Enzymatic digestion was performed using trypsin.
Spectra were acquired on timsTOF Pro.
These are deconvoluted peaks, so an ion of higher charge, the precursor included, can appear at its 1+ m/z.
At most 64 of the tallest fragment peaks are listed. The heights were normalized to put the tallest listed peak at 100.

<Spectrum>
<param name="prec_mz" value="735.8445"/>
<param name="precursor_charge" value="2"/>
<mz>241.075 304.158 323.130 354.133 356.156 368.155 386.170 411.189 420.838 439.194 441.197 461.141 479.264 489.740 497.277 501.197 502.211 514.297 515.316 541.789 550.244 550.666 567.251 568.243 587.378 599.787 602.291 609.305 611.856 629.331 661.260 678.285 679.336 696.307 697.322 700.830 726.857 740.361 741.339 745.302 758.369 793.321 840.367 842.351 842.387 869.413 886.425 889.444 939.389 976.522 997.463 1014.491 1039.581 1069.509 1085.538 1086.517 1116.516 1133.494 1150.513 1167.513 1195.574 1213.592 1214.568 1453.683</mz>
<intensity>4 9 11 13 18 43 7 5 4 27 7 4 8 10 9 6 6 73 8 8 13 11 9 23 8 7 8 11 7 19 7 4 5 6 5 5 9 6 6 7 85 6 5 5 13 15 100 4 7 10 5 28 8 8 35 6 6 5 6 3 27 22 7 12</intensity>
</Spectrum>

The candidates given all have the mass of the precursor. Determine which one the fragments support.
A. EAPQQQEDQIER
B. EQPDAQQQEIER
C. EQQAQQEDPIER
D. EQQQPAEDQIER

Choose C, EQQAQQEDPIER. Matched b and y ions by option: 2 for A, 4 for B, 11 for C and 5 for D.

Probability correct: 0.99
Assignments:
- y2+, 304.158
- b3-H2O+, 368.155
- b3+, 386.170
- b4-H2O+, 439.194
- y4-NH3+, 497.277
- int(QQED), 501.197
- y4+, 514.297
- b5-H2O+, 567.251
- b5-NH3+, 568.243
- y5+, 629.331
- b6-NH3+, 696.307
- y6-H2O+, 740.361
- y6-NH3+, 741.339
- y6+, 758.369
- b7+, 842.351
- y7-NH3+, 869.413
- y7+, 886.425
- b8-H2O+, 939.389
- y8-NH3+, 997.463
- y8+, 1014.491
- y9+, 1085.538
- b10-NH3+, 1150.513
- b10+, 1167.513
- y10-H2O+, 1195.574
- y10+, 1213.592